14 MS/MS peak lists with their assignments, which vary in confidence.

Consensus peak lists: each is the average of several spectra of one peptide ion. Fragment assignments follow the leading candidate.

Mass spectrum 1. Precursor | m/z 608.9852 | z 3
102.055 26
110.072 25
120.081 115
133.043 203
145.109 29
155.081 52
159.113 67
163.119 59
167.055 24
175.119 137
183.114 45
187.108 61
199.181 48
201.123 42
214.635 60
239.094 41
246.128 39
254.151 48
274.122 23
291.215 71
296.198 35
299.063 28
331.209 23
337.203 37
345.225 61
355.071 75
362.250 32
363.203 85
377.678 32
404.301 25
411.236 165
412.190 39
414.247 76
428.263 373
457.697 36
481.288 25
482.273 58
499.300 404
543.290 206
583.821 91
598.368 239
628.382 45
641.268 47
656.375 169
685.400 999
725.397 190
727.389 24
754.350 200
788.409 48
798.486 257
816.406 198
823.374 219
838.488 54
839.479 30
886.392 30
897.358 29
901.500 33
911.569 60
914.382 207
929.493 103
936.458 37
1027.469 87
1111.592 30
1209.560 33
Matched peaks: 175.119 [y1], 331.209 [y3], 428.263 [y4], 214.635 [y4(2+)], 499.300 [y5], 598.368 [y6], 685.400 [y7], 798.486 [y8], 911.569 [y9], 345.225 [b2], 641.268 [b4], 754.350 [b5], 914.382 [b6], 1027.469 [b7], 411.236 [y4-17], 482.273 [y5-17], 788.409 [y14-18(2+)], 414.247 [b3-98], 543.290 [b4-98], 656.375 [b5-98], 816.406 [b6-98], 929.493 [b7-98], 886.392 [a6], 155.081 [int PG], 159.113 [int SV-28], 183.114 [int IS-18], 187.108 [int SV], 201.123 [int IS], 246.128 [int LC(cam)-28], 254.151 [int PGV], 274.122 [int LC(cam)], 102.055 [Imm-E], 133.043 [Imm-C(cam)], 145.109 [cleaved tag]
Proposed peptides:
  (itraq4)-SLS(ph)ELC(cam)LISVAPGVR (prob. 0.98)
Calculated mass: 1823.9338 Da; Cleavages seen: 11 of 14; Source protein: Pleckstrin homology domain-containing family G member 5 (Plekhg5, Q66T02)

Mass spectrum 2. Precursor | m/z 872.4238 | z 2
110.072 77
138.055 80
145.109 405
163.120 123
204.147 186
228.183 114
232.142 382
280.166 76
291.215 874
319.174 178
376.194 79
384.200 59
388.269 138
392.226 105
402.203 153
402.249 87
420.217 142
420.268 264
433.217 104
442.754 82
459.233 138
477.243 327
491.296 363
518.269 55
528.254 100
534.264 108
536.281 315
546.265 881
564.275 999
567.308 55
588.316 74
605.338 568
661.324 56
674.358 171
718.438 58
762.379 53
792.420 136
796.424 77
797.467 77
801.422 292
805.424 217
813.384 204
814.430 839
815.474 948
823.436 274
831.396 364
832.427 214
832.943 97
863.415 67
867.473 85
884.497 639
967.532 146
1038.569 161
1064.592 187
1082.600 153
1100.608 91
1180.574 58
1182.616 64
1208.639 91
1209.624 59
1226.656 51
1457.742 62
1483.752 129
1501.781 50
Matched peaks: 291.215 [y1], 491.296 [y3], 605.338 [y4], 815.474 [y6], 1180.574 [y9], 232.142 [b1], 319.174 [b2], 420.217 [b3], 477.243 [b4], 564.275 [b5], 661.324 [b6], 762.379 [b7], 402.249 [y2-18], 588.316 [y4-17], 797.467 [y6-18], 884.497 [y7-98], 442.754 [y7-98(2+)], 1082.600 [y9-98], 459.233 [b4-18], 546.265 [b5-18], 831.396 [b8-98], 204.147 [a1], 392.226 [a3], 536.281 [a5], 823.436 [p-98(2+)], 863.415 [p-18(2+)], 145.109 [cleaved tag]
Proposed peptides:
  (itraq4)-SSTGSPTS(ph)PINAEK(itraq4) (prob. 0.99)
Calculated mass: 1742.8331 Da; Cleavages seen: 11 of 13; Source protein: Myosin light chain kinase, smooth muscle (Mylk, Q6PDN3)

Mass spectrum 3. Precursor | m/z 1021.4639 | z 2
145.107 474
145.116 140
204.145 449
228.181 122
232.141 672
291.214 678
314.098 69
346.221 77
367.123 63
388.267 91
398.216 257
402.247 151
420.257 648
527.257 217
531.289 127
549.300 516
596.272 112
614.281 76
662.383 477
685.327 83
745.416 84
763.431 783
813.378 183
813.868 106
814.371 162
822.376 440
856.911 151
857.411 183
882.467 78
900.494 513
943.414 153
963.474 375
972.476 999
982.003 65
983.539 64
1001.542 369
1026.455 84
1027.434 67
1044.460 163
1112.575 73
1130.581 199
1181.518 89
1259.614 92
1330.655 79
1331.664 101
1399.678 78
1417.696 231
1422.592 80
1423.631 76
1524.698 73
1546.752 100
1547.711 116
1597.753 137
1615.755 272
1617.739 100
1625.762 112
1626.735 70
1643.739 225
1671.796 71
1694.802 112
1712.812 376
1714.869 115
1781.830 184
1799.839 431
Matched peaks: 291.214 [y1], 420.257 [y2], 549.300 [y3], 662.383 [y4], 763.431 [y5], 900.494 [y6], 1001.542 [y7], 1130.581 [y8], 1259.614 [y9], 1330.655 [y10], 1417.696 [y11], 232.141 [b1], 402.247 [y2-18], 531.289 [y3-18], 745.416 [y5-18], 1112.575 [y8-18], 1399.678 [y11-18], 1615.755 [y13-98], 1712.812 [y14-98], 856.911 [y14-98(2+)], 398.216 [b3-98], 527.257 [b4-98], 685.327 [b6-98], 814.371 [b7-98], 943.414 [b8-98], 1044.460 [b9-98], 1181.518 [b10-98], 1524.698 [b13-98], 204.145 [a1], 972.476 [p-98(2+)], 145.107 [cleaved tag], 857.411 [y14-98(2+) isotope], 1331.664 [y10 isotope]
Proposed peptides:
  (itraq4)-SPS(ph)ESAEETHTLEEK(itraq4) (prob. 0.90)
  (itraq4)-SPSES(ph)AEETHTLEEK(itraq4) (prob. 0.05)
The site of the modification is ambiguous.
Calculated mass: 2040.9132 Da; Cleavages seen: 12 of 14; Source protein: Ran-binding protein 3 (Ranbp3, Q9CT10)

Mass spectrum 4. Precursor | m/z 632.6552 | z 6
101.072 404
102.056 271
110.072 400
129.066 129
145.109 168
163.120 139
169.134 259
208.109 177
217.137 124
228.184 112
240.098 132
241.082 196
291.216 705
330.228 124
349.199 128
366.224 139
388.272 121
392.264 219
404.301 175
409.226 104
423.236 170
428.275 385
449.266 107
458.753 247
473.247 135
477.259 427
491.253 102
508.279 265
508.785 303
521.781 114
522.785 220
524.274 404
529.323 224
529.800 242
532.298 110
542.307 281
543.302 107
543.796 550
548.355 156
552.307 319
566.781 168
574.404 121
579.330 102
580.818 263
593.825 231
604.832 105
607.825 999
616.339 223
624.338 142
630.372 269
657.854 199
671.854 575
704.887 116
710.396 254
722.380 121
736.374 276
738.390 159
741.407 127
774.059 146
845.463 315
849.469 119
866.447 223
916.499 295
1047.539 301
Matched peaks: 291.216 [y1], 428.275 [y2], 529.323 [y3], 630.372 [y4], 845.463 [y6], 423.236 [y6(2+)], 916.499 [y7], 458.753 [y7(2+)], 1047.539 [y8], 524.274 [y8(2+)], 580.818 [y9(2+)], 774.059 [y19(3+)], 349.199 [b2], 477.259 [b3], 409.226 [b6(2+)], 508.279 [b8(2+)], 543.796 [b9(2+)], 607.825 [b10(2+)], 671.854 [b11(2+)], 736.374 [b12(2+)], 741.407 [y5-17], 449.266 [a3], 330.228 [int GK(itraq4)], 542.307 [int PDGK(itraq4)], 710.396 [int PDGK(itraq4)PA], 101.072 [Imm-Q], 102.056 [Imm-E], 110.072 [Imm-H], 145.109 [cleaved tag], 508.785 [b8(2+) isotope], 543.302 [int PDGK(itraq4) isotope]
Proposed peptides:
  (itraq4)-GFQPSRPTAQQEPDGK(itraq4)PASS(ph)PVIMASQTTHK(itraq4) (prob. 0.65)
  (itraq4)-GFQPSRPTAQQEPDGK(itraq4)PAS(ph)SPVIMASQTTHK(itraq4) (prob. 0.30)
The site of the modification is ambiguous.
Source protein: Coatomer subunit beta' (Copb2, O55029)

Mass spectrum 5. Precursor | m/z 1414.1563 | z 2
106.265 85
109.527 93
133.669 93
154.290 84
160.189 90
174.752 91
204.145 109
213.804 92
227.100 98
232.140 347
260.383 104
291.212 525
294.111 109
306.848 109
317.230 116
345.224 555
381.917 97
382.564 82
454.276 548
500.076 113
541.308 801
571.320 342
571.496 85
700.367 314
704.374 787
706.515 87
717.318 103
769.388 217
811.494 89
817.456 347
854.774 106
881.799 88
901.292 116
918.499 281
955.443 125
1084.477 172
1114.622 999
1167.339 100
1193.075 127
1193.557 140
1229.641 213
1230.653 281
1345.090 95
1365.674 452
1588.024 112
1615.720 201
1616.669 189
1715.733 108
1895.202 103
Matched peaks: 291.212 [y1], 454.276 [y2], 541.308 [y3], 704.374 [y4], 817.456 [y5], 918.499 [y6], 1114.622 [y8], 1229.641 [y9], 232.140 [b1], 345.224 [b2], 571.320 [b4], 700.367 [b5], 769.388 [b6-98], 955.443 [b8-98], 1084.477 [b9-98], 1615.720 [b14-98], 204.145 [a1], 317.230 [a2], 227.100 [int PE], 1230.653 [y9 isotope]
Proposed peptides:
  (itraq4)-SLPEES(ph)GEETDTVDPVTLYSYK(itraq4) (prob. 0.95)
Calculated mass: 2826.2980 Da; Cleavages seen: 12 of 21; Source protein: Inter-alpha-trypsin inhibitor heavy chain H2 (Itih2, Q61703)

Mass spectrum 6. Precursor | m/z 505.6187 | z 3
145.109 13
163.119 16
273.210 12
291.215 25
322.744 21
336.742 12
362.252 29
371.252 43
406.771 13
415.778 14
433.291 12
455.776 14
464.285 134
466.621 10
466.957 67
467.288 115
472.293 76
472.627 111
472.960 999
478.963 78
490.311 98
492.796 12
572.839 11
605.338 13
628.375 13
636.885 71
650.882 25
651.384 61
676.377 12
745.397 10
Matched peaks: 291.215 [y1], 362.252 [y2], 433.291 [y3], 490.311 [y4], 605.338 [y5], 676.377 [y6], 336.742 [b3(2+)], 745.397 [y7-98], 371.252 [b4-98(2+)], 406.771 [b5-98(2+)], 464.285 [b6-98(2+)], 492.796 [b7-98(2+)], 472.960 [p-98(3+)], 145.109 [cleaved tag]
Proposed peptides:
  (itraq4)-RK(itraq4)VS(ph)ADGAAK(itraq4) (prob. 0.99)
Calculated mass: 1513.8343 Da; Cleavages seen: 7 of 9; Source protein: Non-histone chromosomal protein HMG-14 (Hmgn1, P18608)

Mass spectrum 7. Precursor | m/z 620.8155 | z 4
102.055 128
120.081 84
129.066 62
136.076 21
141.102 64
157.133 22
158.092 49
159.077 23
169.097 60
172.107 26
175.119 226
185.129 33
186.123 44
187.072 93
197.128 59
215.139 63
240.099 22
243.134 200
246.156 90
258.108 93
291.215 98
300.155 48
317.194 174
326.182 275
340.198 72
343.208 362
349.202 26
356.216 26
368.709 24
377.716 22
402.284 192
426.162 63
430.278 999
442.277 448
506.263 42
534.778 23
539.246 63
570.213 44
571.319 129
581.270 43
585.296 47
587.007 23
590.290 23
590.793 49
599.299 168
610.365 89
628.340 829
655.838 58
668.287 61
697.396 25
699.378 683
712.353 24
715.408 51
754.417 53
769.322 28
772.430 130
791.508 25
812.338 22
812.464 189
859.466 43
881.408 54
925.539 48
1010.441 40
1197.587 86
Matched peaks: 175.119 [y1], 343.208 [y3], 172.107 [y3(2+)], 442.277 [y4], 571.319 [y5], 628.340 [y6], 699.378 [y7], 812.464 [y8], 925.539 [y9], 246.156 [b1], 317.194 [b2], 430.278 [b3], 715.408 [b6], 772.430 [b7], 859.466 [b8], 158.092 [y1-17], 326.182 [y3-17], 610.365 [b5-18], 697.396 [b6-18], 754.417 [b7-18], 402.284 [a3], 129.066 [int AG], 141.102 [int PA-28], 157.133 [int AL-28], 159.077 [int TG], 169.097 [int PA], 185.129 [int AL], 187.072 [int GE], 197.128 [int VP], 215.139 [int EL-28], 240.099 [int AGE-18], 243.134 [int EL], 258.108 [int AGE], 300.155 [int GEL], 356.216 [int LEL], 102.055 [Imm-E]
Proposed peptides:
  (itraq4)-TALPTSGSS(ph)TGELELLAGEVPAR (prob. 0.65)
  (itraq4)-TALPTSGSST(ph)GELELLAGEVPAR (prob. 0.25)
The site of the modification is ambiguous.
Source protein: Epsin-1 (Epn1, Q80VP1)

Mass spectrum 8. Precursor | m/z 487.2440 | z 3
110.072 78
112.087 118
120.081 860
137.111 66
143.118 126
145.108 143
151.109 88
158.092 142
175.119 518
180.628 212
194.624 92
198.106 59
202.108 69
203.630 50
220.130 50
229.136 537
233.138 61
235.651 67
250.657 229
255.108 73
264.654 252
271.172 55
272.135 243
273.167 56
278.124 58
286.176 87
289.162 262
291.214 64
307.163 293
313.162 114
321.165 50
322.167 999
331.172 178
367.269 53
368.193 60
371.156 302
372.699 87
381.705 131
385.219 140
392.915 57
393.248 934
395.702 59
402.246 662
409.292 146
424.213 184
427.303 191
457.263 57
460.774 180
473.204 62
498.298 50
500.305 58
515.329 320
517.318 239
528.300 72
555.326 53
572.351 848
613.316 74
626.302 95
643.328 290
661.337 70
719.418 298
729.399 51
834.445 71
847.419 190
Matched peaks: 175.119 [y1], 289.162 [y2], 402.246 [y3], 515.329 [y4], 572.351 [y5], 719.418 [y6], 834.445 [y7], 151.109 [b1(2+)], 194.624 [b2(2+)], 278.124 [b3(2+)], 371.156 [b5(2+)], 473.204 [b7(2+)], 158.092 [y1-17], 272.135 [y2-17], 385.219 [y3-17], 498.298 [y4-17], 555.326 [y5-17], 457.263 [b3-98], 229.136 [b3-98(2+)], 528.300 [b4-98], 264.654 [b4-98(2+)], 322.167 [b5-98(2+)], 395.702 [b6-98(2+)], 847.419 [b7-98], 424.213 [b7-98(2+)], 112.087 [Imm-R-17], 120.081 [Imm-F], 145.108 [cleaved tag]
Proposed peptides:
  (itraq4)-RSS(ph)ADFGLLNR (prob. 0.85)
  (itraq4)-RS(ph)SADFGLLNR (prob. 0.10)
The site of the modification is ambiguous.
Calculated mass: 1458.7102 Da; Cleavages seen: 10 of 10

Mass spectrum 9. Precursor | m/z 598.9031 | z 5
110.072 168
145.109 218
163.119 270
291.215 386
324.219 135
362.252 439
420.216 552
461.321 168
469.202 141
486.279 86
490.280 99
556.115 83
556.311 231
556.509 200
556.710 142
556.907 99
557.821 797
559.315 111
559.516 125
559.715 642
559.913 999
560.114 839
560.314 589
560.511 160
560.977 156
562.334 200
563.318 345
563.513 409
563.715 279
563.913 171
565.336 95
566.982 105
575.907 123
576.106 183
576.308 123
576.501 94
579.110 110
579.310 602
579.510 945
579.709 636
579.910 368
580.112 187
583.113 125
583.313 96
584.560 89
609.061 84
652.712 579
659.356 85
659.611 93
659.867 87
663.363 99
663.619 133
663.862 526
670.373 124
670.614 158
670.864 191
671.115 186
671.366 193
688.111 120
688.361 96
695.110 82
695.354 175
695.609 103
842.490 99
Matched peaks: 291.215 [y1], 362.252 [y2], 461.321 [y3], 557.821 [y9(2+)], 663.862 [y11(2+)], 652.712 [y15(3+)], 469.202 [b6-98(2+)], 579.310 [p-98(5+)], 842.490 [int PFLK(itraq4)PD], 145.109 [cleaved tag], 579.510 [p-98(5+) isotope], 579.709 [p-98(5+) 2nd isotope], 579.910 [p-98(5+) 3rd isotope]
Proposed peptides:
  (itraq4)-DRES(ph)RS(ph)PFLK(itraq4)PDERAPAEVAK(itraq4) (prob. 0.90)
Calculated mass: 2989.4789 Da; Cleavages seen: 6 of 20; Source protein: Splicing factor, arginine/serine-rich 19 (Scaf1, Q5U4C3)

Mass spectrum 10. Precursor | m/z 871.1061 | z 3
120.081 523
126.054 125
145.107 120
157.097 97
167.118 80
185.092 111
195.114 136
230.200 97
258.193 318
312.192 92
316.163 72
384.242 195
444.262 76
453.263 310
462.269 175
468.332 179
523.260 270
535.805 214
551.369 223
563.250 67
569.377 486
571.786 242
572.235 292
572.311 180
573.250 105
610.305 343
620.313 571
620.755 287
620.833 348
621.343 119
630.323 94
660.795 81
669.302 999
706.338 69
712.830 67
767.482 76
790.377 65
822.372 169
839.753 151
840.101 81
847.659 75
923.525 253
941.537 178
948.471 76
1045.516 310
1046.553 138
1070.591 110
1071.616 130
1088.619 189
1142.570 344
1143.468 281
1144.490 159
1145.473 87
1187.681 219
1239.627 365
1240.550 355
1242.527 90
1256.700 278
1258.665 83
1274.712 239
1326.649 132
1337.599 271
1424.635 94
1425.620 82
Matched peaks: 610.305 [y5], 1240.550 [y11], 1337.599 [y12], 669.302 [y12(2+)], 1424.635 [y13], 712.830 [y13(2+)], 258.193 [b1], 468.332 [b3], 569.377 [b4], 767.482 [b6], 941.537 [b8], 1088.619 [b9], 1187.681 [b10], 1274.712 [b11], 948.471 [y9-98], 1045.516 [y10-98], 523.260 [y10-98(2+)], 563.250 [y10-18(2+)], 1142.570 [y11-98], 571.786 [y11-98(2+)], 1239.627 [y12-98], 620.313 [y12-98(2+)], 660.795 [y12-17(2+)], 1326.649 [y13-98], 551.369 [b4-18], 923.525 [b8-18], 1070.591 [b9-18], 1256.700 [b11-18], 230.200 [a1], 157.097 [int SP-28], 167.118 [int PP-28], 185.092 [int SP], 195.114 [int PP], 312.192 [int PIT], 120.081 [Imm-F], 145.107 [cleaved tag], 1425.620 [y13 isotope]
Proposed peptides:
  (itraq4)-IPITPTSSFVSPPPPTAS(ph)PHSNR (prob. 0.95)
Calculated mass: 2610.2965 Da; Cleavages seen: 10 of 22; Source protein: Interferon regulatory factor 2-binding protein 2 (Irf2bp2, E9Q1P8)

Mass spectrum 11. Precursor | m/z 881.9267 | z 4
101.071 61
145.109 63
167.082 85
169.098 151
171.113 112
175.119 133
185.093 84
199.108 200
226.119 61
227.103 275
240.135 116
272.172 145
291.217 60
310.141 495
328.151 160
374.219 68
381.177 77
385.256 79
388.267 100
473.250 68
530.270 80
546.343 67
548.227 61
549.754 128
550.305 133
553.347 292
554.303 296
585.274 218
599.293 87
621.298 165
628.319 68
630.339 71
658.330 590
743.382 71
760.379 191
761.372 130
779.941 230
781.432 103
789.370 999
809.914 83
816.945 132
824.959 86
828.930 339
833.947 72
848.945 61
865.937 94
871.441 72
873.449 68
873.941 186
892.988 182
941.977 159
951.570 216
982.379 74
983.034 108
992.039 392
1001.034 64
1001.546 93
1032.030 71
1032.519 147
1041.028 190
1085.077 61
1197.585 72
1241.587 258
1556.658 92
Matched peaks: 175.119 [y1], 553.347 [y5], 951.570 [y9], 828.930 [y15(2+)], 941.977 [y17(2+)], 628.319 [y17(3+)], 1041.028 [y19(2+)], 473.250 [b3], 530.270 [b4], 658.330 [b5], 789.370 [b6], 779.941 [y15-98(2+)], 892.988 [y17-98(2+)], 992.039 [y19-98(2+)], 1032.030 [y19-18(2+)], 1032.519 [y19-17(2+)], 1085.077 [y21-98(2+)], 374.219 [a2], 630.339 [a5], 761.372 [a6], 171.113 [int PT-28], 199.108 [int PT], 227.103 [int PE], 310.141 [int PET-18], 328.151 [int PET], 101.071 [Imm-Q], 145.109 [cleaved tag]
Proposed peptides:
  (itraq4)-EQAGQMPETAAGEPTPEPPRTSS(ph)PTSLPPLAR (prob. 0.70)
  (itraq4)-EQAGQMPETAAGEPTPEPPRTS(ph)SPTSLPPLAR (prob. 0.10)
  (itraq4)-EQAGQMPETAAGEPTPEPPRT(ph)SSPTSLPPLAR (prob. 0.05)
The site of the modification is ambiguous.
Source protein: Eukaryotic translation initiation factor 4 gamma 3 (Eif4g3, Q80XI3)

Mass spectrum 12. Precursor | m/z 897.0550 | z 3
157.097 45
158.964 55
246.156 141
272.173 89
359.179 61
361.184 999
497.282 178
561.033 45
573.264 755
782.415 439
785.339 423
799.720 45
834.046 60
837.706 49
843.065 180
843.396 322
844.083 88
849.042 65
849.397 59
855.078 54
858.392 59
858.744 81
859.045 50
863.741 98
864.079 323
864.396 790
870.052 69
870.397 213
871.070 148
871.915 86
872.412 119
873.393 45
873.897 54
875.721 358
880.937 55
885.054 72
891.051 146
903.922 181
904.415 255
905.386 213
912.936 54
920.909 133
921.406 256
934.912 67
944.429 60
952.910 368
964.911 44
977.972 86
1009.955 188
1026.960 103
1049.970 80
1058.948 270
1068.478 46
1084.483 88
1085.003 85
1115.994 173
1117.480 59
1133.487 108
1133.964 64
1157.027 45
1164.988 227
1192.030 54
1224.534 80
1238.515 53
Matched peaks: 272.173 [y2], 497.282 [y4], 782.415 [y7], 952.910 [y17(2+)], 1058.948 [y19(2+)], 1164.988 [y21(2+)], 246.156 [b1], 361.184 [b2], 573.264 [b4], 785.339 [b6], 903.922 [y17-98(2+)], 920.909 [y17-64(2+)], 1009.955 [y19-98(2+)], 1026.960 [y19-64(2+)], 1115.994 [y21-98(2+)], 905.386 [b16-98(2+)], 864.396 [p-98(3+)], 875.721 [p-64(3+)], 891.051 [p-18(3+)], 904.415 [y17-98(2+) isotope], 921.406 [y17-64(2+) isotope]
Proposed peptides:
  (itraq4)-TDPDPDPM(ox)SGGPRPC(cam)S(ph)PSTPQPR (prob. 0.80)
  (itraq4)-TDPDPDPM(ox)S(ph)GGPRPC(cam)SPSTPQPR (prob. 0.05)
The site of the modification is ambiguous.
Source protein: RNA pseudouridylate synthase domain-containing protein 1 (Rpusd1, Q8VCZ8)

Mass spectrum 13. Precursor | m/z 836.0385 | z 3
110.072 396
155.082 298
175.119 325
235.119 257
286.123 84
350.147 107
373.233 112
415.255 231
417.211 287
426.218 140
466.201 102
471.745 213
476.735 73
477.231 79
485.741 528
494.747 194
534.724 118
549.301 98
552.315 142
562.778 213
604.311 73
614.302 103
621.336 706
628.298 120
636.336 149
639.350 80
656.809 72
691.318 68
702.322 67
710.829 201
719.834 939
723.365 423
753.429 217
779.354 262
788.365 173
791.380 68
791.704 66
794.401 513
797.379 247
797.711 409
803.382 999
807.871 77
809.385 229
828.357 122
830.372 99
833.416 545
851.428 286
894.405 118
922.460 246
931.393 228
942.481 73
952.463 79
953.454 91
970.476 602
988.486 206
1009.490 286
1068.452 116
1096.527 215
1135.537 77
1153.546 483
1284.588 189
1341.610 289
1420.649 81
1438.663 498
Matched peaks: 175.119 [y1], 549.301 [y5], 636.336 [y6], 723.365 [y7], 794.401 [y8], 922.460 [y9], 1009.490 [y10], 1096.527 [y11], 1153.546 [y12], 1284.588 [y13], 1341.610 [y14], 1438.663 [y15], 719.834 [y15(2+)], 788.365 [y16(2+)], 894.405 [y18(2+)], 415.255 [b2], 552.315 [b3], 931.393 [b6], 466.201 [b6(2+)], 1068.452 [b7], 534.724 [b7(2+)], 1135.537 [y12-18], 1420.649 [y15-18], 710.829 [y15-18(2+)], 779.354 [y16-18(2+)], 621.336 [b4-98], 833.416 [b6-98], 417.211 [b6-98(2+)], 970.476 [b7-98], 485.741 [b7-98(2+)], 562.778 [b9-98(2+)], 628.298 [b10-98(2+)], 656.809 [b11-98(2+)], 807.871 [b14-98(2+)], 803.382 [p-98(3+)], 830.372 [p-17(3+)], 155.082 [int PG], 235.119 [int HP], 286.123 [int PGM], 350.147 [int PDH], 110.072 [Imm-H]
Proposed peptides:
  (itraq4)-NRHS(ph)PDHPGMGSSQASSSSSLR (prob. 0.99)
Calculated mass: 2505.0938 Da; Cleavages seen: 16 of 21; Source protein: Mediator of RNA polymerase II transcription subunit 19 (Med19, Q8C1S0)

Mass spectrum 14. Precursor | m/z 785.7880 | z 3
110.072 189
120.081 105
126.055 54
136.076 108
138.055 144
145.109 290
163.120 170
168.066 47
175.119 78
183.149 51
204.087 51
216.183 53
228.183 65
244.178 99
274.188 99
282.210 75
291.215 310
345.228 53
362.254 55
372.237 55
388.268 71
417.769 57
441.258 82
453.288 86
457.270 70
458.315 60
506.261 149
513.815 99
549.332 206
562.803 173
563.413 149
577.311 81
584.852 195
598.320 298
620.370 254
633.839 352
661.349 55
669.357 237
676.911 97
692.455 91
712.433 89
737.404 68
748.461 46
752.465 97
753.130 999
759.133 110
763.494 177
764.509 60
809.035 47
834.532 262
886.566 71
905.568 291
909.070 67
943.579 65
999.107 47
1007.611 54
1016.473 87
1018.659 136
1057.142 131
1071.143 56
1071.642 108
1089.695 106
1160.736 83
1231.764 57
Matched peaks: 291.215 [y1], 563.413 [y2], 282.210 [y2(2+)], 692.455 [y3], 763.494 [y4], 834.532 [y5], 417.769 [y5(2+)], 905.568 [y6], 453.288 [y6(2+)], 1018.659 [y7], 1089.695 [y8], 1160.736 [y9], 1231.764 [y10], 909.070 [y14(2+)], 244.178 [b1], 372.237 [b2], 506.261 [b6(2+)], 562.803 [b7(2+)], 598.320 [b8(2+)], 633.839 [b9(2+)], 669.357 [b10(2+)], 274.188 [y1-17], 943.579 [y15-98(2+)], 1007.611 [y16-98(2+)], 441.258 [b3-98], 457.270 [b6-98(2+)], 513.815 [b7-98(2+)], 549.332 [b8-98(2+)], 584.852 [b9-98(2+)], 620.370 [b10-98(2+)], 676.911 [b11-98(2+)], 712.433 [b12-98(2+)], 216.183 [a1], 753.130 [p-98(3+)], 145.109 [cleaved tag], 764.509 [y4 isotope]
Proposed peptides:
  (itraq4)-VQS(ph)AEK(itraq4)LAAALAAAEK(itraq4)K(itraq4) (prob. 0.99)
Calculated mass: 2354.3422 Da; Cleavages seen: 14 of 16; Source protein: Microtubule-associated serine/threonine-protein kinase 2 (Mast2, Q60592)

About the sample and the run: Sample origin: Mus musculus. These are HCD spectra.